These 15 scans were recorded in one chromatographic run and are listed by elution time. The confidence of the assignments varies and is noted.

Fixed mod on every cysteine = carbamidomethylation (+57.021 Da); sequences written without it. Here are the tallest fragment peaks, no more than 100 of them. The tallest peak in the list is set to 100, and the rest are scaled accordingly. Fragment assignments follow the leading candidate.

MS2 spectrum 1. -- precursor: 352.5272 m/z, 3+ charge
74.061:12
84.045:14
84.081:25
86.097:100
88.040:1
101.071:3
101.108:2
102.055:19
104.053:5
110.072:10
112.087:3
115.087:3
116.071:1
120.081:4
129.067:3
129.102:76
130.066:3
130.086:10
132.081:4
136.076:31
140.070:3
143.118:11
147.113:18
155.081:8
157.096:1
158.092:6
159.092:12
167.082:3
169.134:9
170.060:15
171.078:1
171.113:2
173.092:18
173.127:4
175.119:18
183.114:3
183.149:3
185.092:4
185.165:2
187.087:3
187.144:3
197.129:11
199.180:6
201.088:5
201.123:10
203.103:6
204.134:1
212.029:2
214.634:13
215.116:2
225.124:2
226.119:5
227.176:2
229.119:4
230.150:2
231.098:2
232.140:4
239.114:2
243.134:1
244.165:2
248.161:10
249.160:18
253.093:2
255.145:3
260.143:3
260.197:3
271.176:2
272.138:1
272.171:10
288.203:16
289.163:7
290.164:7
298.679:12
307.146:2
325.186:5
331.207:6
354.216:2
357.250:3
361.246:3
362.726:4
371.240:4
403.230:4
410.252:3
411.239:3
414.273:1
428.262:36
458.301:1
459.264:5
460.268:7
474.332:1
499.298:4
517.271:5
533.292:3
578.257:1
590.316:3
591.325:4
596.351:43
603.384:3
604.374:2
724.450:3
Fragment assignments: y1+ +R (175.119) | y2+ +P (272.171) | y3+ +V (371.240) | y4+ +Q (499.298) | y5+ +P (596.351) | y5++ (298.679) | y6+ +K (724.450) | y6++ (362.726) | b2+ +AE (201.088) | y1-NH3+ (158.092) | y2-NH3+ (255.145) | y3-NH3+ (354.216) | y5-NH3++ (290.164) | a2+ (173.092) | Imm-E-H2O (84.045) | Imm-K-NH3 (84.081) | Imm-Q (101.071) | Imm-K (101.108) | Imm-E (102.055) | Imm-M (104.053) | Imm-R-NH3 (112.087)
Candidates:
1. AEMKPQVPR (98%)

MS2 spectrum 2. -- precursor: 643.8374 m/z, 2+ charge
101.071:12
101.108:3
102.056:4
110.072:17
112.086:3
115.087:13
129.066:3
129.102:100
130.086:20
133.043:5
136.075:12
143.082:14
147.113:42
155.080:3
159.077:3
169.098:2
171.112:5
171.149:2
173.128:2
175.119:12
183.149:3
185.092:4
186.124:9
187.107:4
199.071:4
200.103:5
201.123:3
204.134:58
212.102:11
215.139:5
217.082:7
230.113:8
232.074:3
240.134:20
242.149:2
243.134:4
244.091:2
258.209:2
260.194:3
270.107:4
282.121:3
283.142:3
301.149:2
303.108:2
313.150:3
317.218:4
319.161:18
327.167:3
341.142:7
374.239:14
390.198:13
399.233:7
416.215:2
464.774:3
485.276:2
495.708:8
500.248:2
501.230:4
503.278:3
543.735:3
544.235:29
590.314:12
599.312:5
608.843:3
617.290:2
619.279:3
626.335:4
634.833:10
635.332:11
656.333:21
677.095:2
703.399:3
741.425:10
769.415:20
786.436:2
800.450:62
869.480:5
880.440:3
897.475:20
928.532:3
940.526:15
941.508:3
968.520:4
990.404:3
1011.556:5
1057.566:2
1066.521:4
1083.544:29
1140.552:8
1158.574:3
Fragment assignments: y1+ +K (147.113) | y2+ +G (204.134) | y3+ +D (319.161) | y4+ +A (390.198) | b3+ +RIE (399.233) | b5+ +AE (599.312) | b6+ +G (656.333) | b7+ +L (769.415) | b8+ +Q (897.475) | b9+ +A (968.520) | b10+ +D (1083.544) | b11+ +G (1140.552) | y1-H2O+ (129.102) | y1-NH3+ (130.086) | y2-H2O+ (186.124) | y2-NH3+ (187.107) | y3-H2O+ (301.149) | y5-H2O+ (500.248) | y5-NH3+ (501.230) | b8-NH3+ (880.440) | b10-NH3+ (1066.521) | a7+ (741.425) | a8+ (869.480) | prec-H2O++ (634.833) | prec-NH3++ (635.332) | int. ADG (244.091) | Imm-Q (101.071) | Imm-K (101.108) | Imm-E (102.056) | Imm-R-NH3 (112.086)
Candidates:
1. RIEAEGLQADGK (98%)

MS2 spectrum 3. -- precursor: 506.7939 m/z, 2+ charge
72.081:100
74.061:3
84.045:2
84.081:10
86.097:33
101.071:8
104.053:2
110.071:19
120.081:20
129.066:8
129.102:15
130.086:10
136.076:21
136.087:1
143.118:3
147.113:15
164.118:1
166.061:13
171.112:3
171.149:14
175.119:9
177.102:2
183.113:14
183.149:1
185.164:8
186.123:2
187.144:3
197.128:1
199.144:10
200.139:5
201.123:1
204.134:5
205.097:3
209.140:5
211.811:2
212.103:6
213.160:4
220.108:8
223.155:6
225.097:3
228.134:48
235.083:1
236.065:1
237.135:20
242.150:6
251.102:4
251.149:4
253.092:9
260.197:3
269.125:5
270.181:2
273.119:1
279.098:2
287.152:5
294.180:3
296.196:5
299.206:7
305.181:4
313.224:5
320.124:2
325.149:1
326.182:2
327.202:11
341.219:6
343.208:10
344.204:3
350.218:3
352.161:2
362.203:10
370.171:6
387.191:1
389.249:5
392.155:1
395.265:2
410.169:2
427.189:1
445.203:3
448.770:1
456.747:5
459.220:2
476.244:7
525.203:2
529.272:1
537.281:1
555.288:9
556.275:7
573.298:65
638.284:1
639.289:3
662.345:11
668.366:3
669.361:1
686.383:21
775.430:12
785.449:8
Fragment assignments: -
Candidates: none found

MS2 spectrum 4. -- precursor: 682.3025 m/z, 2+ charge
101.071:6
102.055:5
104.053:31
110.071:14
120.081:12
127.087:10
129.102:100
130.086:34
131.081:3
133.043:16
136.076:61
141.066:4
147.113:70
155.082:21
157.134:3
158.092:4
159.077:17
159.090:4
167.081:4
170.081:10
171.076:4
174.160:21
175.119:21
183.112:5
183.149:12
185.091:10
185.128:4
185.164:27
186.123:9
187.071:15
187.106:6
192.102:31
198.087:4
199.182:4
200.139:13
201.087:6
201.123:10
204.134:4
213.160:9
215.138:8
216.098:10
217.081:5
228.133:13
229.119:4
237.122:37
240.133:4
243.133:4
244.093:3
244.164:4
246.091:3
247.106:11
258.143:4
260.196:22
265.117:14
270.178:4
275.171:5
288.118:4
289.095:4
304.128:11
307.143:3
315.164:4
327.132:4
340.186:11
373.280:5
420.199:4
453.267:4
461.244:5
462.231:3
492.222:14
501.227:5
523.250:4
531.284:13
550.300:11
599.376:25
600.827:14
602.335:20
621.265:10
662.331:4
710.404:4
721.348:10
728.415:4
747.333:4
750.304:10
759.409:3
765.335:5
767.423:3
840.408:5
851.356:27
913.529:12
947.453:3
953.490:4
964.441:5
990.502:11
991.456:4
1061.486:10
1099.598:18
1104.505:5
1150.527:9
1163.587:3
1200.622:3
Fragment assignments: y1+ +K (147.113) | y2+ +Q (275.171) | y4+ +GC (492.222) | y5+ +E (621.265) | y6+ +E (750.304) | y7+ +T (851.356) | y8+ +L (964.441) | y9+ +P (1061.486) | b3+ +GGM (246.091) | y1-H2O+ (129.102) | y1-NH3+ (130.086) | y2-NH3+ (258.143) | Imm-Q (101.071) | Imm-E (102.055) | Imm-M (104.053) | Imm-C(cam) (133.043)
Candidates:
1. GGMGPLTEEGCQK (99%)

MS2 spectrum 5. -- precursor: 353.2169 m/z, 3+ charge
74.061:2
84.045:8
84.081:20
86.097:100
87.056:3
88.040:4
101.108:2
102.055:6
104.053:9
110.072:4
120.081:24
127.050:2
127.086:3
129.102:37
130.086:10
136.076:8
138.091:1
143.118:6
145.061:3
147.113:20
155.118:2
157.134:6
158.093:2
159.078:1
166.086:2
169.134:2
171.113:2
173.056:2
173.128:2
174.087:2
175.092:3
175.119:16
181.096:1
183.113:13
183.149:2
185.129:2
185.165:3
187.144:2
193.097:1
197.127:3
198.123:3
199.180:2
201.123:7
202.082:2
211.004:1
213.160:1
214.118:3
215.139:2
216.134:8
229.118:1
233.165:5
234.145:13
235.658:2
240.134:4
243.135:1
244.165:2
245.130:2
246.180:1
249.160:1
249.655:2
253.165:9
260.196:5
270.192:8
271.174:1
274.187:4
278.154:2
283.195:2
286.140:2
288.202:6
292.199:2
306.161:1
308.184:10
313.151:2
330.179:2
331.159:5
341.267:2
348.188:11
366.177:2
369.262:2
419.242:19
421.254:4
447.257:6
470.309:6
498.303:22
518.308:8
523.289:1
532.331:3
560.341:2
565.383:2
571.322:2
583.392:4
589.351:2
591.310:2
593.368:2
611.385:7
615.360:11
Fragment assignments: y1+ +K (147.113) | y1++ (74.061) | y2+ +S (234.145) | y3+ +N (348.188) | y4+ +V (447.257) | y5+ +L (560.341) | b2+ +IR (270.192) | b3+ +V (369.262) | b4+ +E (498.303) | b4++ (249.655) | b5+ +L (611.385) | y1-H2O+ (129.102) | y1-NH3+ (130.086) | y2-H2O+ (216.134) | y3-H2O+ (330.179) | y3-NH3+ (331.159) | y3-NH3++ (166.086) | b2-NH3+ (253.165) | b2-NH3++ (127.086) | a3+ (341.267) | a4+ (470.309) | a5+ (583.392) | int. NS-CO (174.087) | int. LV-CO (185.165) | int. VE-CO (201.123) | int. NS (202.082) | int. LV (213.160) | int. VN (214.118) | int. EL-CO (215.139) | int. VE (229.118) | int. EL (243.135) | Imm-E-H2O (84.045) | Imm-K-NH3 (84.081) | Imm-L/I (86.097) | Imm-N (87.056) | Imm-K (101.108) | Imm-E (102.055)
Candidates:
1. IRVELVNSK (98%)

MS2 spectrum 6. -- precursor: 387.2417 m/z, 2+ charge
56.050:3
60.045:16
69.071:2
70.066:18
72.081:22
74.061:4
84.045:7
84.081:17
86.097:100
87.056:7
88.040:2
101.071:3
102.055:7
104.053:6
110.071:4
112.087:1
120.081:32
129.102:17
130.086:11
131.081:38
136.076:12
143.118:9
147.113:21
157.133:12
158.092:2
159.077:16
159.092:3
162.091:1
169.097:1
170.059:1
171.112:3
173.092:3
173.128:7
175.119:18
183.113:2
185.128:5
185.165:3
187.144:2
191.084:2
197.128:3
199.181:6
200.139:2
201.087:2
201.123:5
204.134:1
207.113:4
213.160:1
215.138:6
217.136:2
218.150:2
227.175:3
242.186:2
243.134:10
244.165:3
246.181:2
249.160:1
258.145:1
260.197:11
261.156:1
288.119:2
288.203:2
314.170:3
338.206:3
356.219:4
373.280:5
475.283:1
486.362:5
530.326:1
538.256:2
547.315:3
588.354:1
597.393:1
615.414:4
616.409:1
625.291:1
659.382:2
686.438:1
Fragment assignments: y1+ +K (147.113) | y2+ +L (260.197) | y3+ +L (373.280) | y4+ +L (486.362) | y5+ +E (615.414) | y6+ +A (686.438) | b2+ +SA (159.077) | b3+ +E (288.119) | y1-H2O+ (129.102) | y1-NH3+ (130.086) | y2-H2O+ (242.186) | y5-H2O+ (597.393) | a1+ (60.045) | a2+ (131.081) | int. AE-CO (173.092) | int. LL-CO (199.181) | int. AE (201.087) | int. EL-CO (215.138) | int. LL (227.175) | int. EL (243.134) | int. AEL (314.170) | int. ELL-H2O (338.206) | int. ELL (356.219) | Imm-E-H2O (84.045) | Imm-K-NH3 (84.081) | Imm-L/I (86.097) | Imm-E (102.055)
Candidates:
1. SAELLLK (30%)
2. SAELILK (30%)
3. SAEIILK (30%)
4. TGEIIIK (5%)

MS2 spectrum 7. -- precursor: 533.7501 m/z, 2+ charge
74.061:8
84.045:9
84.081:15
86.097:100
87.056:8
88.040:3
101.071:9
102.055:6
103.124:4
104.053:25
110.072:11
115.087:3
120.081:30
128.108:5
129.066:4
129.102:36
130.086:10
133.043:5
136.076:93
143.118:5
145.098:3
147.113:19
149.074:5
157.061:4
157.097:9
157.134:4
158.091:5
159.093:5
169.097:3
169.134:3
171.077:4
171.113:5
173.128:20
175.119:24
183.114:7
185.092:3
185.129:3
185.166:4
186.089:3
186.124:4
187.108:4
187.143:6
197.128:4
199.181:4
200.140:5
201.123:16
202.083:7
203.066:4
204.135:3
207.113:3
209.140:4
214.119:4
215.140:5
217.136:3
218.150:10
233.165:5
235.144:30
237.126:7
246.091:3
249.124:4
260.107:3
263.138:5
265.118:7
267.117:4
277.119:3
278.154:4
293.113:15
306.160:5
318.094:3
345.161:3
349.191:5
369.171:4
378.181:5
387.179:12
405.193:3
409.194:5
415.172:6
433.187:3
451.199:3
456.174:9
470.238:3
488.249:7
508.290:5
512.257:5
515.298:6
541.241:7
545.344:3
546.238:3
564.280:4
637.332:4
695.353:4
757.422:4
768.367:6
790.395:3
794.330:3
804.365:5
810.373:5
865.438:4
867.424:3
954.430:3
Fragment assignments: y1+ +K (147.113) | y2+ +A (218.150) | y3+ +M (349.191) | y4+ +Y (512.257) | y6+ +YE (804.365) | b2+ +YV (263.138) | y1-H2O+ (129.102) | y1-NH3+ (130.086) | y2-H2O+ (200.140) | y2-NH3+ (201.123) | a2+ (235.144) | int. YEY (456.174) | Imm-E-H2O (84.045) | Imm-K-NH3 (84.081) | Imm-E (102.055) | Imm-M (104.053) | Imm-Y (136.076)
Candidates:
1. YVYEYMAK (75%)

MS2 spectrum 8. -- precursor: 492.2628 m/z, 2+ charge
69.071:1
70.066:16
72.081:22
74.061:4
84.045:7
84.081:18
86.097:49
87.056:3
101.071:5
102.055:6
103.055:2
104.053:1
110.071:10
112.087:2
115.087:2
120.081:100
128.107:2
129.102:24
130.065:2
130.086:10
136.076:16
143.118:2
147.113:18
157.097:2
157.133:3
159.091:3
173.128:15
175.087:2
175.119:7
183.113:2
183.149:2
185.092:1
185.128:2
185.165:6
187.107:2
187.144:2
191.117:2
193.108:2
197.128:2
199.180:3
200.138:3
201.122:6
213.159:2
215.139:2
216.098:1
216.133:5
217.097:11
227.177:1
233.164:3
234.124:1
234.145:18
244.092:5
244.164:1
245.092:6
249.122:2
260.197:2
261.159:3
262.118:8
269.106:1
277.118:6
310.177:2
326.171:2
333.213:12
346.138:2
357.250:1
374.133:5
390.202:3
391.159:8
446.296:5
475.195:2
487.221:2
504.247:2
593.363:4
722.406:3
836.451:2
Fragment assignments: y1+ +K (147.113) | y2+ +L (260.197) | y5+ +YGI (593.363) | b2+ +QD (244.092) | b3+ +F (391.159) | y1-H2O+ (129.102) | y1-NH3+ (130.086) | b3-NH3+ (374.133) | a1+ (101.071) | a2+ (216.098) | int. IL-CO (199.180) | int. IL (227.177) | Imm-Q-NH3 (84.045) | Imm-K-NH3 (84.081) | Imm-L/I (86.097) | Imm-F (120.081) | Imm-Y (136.076)
Candidates:
1. QDFYGILK (40%)

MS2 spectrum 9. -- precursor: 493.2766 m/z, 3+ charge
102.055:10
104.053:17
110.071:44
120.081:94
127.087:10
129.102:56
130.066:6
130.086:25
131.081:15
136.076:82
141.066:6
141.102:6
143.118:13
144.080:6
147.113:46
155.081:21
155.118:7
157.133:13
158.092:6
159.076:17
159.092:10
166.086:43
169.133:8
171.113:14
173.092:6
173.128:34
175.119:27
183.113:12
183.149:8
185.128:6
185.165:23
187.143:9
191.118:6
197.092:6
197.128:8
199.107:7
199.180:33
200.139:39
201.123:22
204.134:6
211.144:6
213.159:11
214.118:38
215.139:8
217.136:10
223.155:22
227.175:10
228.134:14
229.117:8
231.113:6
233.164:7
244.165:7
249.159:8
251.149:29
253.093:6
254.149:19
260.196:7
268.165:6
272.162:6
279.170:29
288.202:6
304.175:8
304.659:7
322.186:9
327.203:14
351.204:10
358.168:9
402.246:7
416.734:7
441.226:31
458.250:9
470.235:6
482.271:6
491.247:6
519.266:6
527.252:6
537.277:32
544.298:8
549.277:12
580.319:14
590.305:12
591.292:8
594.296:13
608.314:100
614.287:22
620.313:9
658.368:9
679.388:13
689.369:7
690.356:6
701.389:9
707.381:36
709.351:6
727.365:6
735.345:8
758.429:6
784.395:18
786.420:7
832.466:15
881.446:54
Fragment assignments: -
Candidates: not identified

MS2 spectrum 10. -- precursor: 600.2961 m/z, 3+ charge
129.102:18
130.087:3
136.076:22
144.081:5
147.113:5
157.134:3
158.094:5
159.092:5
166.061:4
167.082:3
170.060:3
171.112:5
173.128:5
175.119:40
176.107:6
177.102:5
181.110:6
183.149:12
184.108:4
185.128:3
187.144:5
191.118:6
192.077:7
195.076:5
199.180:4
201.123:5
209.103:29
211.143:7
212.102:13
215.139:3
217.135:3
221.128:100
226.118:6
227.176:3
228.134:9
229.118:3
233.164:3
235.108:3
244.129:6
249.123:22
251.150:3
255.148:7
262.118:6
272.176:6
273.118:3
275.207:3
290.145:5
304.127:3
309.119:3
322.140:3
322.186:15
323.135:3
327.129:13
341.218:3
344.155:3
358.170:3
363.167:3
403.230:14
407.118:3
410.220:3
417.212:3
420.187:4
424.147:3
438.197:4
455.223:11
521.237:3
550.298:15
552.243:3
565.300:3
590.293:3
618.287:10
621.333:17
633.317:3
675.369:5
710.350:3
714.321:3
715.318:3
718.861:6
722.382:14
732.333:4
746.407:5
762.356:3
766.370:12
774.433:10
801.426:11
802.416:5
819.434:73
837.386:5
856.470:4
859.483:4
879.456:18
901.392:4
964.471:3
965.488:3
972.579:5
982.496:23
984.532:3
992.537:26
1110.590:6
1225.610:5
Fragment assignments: -
Candidates: unassigned

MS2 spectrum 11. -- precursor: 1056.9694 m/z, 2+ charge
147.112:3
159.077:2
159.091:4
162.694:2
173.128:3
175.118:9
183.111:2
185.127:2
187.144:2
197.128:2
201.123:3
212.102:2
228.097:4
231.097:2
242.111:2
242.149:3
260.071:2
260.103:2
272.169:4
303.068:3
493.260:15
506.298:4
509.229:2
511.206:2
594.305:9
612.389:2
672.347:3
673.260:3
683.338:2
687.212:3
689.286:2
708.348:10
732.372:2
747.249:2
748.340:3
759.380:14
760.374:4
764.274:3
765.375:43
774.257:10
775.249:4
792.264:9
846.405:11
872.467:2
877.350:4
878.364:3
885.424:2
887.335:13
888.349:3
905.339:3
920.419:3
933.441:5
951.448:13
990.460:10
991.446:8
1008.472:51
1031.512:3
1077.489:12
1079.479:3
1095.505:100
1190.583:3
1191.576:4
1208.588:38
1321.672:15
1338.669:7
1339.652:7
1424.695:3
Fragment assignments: -
Candidates: none found

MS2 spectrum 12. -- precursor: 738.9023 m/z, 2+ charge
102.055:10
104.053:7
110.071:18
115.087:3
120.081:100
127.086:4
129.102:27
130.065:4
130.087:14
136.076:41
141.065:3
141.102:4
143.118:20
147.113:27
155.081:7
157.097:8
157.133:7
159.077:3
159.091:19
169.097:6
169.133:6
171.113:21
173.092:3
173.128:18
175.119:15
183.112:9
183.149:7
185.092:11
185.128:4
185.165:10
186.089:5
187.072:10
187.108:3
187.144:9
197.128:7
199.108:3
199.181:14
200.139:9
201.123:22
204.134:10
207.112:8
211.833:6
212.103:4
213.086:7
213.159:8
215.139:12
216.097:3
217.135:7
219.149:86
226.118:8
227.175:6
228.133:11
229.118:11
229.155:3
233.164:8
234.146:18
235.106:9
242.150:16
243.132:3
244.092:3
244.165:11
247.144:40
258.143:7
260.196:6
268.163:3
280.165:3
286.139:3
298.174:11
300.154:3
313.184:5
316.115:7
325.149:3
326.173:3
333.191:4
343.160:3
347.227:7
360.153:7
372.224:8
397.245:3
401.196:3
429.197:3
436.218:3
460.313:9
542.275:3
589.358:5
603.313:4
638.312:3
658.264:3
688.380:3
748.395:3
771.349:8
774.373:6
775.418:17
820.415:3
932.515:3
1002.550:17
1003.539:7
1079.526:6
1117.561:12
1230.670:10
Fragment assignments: y1+ +K (147.113) | y2+ +S (234.146) | y3+ +I (347.227) | y4+ +L (460.313) | y5+ +E (589.358) | y7+ +GE (775.418) | y10+ +GGL (1002.550) | y11+ +D (1117.561) | y12+ +L (1230.670) | b2+ +FV (247.144) | y1-H2O+ (129.102) | y1-NH3+ (130.087) | a2+ (219.149) | int. GGL (228.133) | int. LDG (286.139) | int. LGE (300.154) | int. GEE (316.115) | int. LDGG (343.160) | int. LGEE (429.197) | Imm-E (102.055) | Imm-F (120.081)
Candidates:
1. FVLDGGLGEELISK (98%)

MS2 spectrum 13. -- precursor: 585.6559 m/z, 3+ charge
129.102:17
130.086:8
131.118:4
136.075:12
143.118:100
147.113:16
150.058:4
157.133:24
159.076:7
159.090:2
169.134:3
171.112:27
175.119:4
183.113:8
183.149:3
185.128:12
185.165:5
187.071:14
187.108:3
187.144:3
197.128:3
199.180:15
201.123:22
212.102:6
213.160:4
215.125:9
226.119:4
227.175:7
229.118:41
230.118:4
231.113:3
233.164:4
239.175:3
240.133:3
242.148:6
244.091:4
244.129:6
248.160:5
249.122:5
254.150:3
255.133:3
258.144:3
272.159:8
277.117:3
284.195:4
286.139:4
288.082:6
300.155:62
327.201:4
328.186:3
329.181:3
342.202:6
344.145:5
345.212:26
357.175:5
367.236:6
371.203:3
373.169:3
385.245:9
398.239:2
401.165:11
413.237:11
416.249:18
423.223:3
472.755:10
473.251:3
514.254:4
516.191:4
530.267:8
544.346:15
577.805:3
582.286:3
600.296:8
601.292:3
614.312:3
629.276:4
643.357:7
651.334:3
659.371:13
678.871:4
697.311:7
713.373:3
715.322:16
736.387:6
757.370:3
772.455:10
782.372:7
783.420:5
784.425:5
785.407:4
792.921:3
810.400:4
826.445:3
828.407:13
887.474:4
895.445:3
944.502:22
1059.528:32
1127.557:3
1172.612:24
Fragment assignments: -
Candidates: none found

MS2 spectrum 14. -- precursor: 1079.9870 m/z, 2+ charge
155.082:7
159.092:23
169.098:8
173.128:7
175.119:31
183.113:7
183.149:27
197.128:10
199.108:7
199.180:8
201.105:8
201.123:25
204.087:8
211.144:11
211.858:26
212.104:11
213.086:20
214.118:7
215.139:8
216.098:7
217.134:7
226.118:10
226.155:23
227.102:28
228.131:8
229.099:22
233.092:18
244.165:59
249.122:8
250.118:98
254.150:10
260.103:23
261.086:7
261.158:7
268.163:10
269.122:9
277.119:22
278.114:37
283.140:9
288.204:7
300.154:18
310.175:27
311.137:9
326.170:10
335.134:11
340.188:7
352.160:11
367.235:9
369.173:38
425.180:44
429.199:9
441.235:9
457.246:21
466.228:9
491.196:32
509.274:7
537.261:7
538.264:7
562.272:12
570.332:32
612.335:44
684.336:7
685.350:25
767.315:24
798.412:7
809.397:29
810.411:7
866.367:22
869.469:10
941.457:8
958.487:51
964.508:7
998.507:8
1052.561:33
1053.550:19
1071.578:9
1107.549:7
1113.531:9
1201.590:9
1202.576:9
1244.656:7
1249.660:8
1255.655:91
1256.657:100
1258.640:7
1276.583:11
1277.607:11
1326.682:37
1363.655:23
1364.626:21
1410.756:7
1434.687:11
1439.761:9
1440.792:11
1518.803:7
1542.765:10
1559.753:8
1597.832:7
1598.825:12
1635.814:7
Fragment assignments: y2+ +YK (310.175) | y3+ +F (457.246) | y4+ +L (570.332) | y5+ +D (685.350) | y7+ +AL (869.469) | y8+ +E (998.507) | y9+ +D (1113.531) | y11+ +SY (1363.655) | y12+ +A (1434.687) | b2+ +NY (278.114) | b3+ +F (425.180) | b2-H2O+ (260.103) | b2-NH3+ (261.086) | a2+ (250.118) | int. ALD (300.154) | int. DEAL (429.199)
Candidates:
1. NYFEGNASYDEALDLFYK (98%)

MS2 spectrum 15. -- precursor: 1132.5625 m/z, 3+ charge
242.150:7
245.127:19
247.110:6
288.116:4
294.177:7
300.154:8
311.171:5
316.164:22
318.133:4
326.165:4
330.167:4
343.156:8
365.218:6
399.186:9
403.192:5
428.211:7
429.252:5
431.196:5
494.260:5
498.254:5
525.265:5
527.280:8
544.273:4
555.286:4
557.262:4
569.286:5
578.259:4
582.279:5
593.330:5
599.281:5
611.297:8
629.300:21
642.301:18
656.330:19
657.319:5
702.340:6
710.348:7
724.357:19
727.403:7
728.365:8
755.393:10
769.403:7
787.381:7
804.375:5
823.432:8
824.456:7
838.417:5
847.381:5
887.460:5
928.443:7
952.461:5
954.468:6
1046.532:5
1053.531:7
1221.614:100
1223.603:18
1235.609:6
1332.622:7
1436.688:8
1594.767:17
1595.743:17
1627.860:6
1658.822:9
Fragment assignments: y2+ +FK (294.177) | y3+ +A (365.218) | y4+ +E (494.260) | y5+ +V (593.330) | y6+ +M (724.357) | y7+ +V (823.432) | y9+ +TE (1053.531) | y11+ +PA (1221.614) | y13+ +SQ (1436.688) | y15+ +GT (1594.767) | b3+ +AVE (300.154) | b5+ +AG (428.211) | b6+ +V (527.280) | b7+ +D (642.301) | b8+ +I (755.393) | y13-NH3++ (710.348) | y18-H2O++ (954.468) | y20-H2O++ (1046.532) | int. ALG (242.150) | int. PF (245.127) | int. DTA (288.116) | int. PFA (316.164) | int. IDT (330.167) | int. PATE (399.186) | int. MVEA (431.196) | int. PATEV (498.254)
Candidates:
1. AVEAGVDIIDTAMSPFALGTSQPATEVMVEAFK (90%)

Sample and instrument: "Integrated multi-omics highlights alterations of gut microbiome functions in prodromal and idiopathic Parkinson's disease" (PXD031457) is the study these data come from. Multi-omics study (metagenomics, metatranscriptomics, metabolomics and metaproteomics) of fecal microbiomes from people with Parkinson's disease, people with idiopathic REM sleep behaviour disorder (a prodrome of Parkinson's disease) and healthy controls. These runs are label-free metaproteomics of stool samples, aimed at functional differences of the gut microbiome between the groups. Conditions of this sample: organism: human gut metagenome; material: feces. Digestion was done with trypsin. Instrument: Q Exactive HF.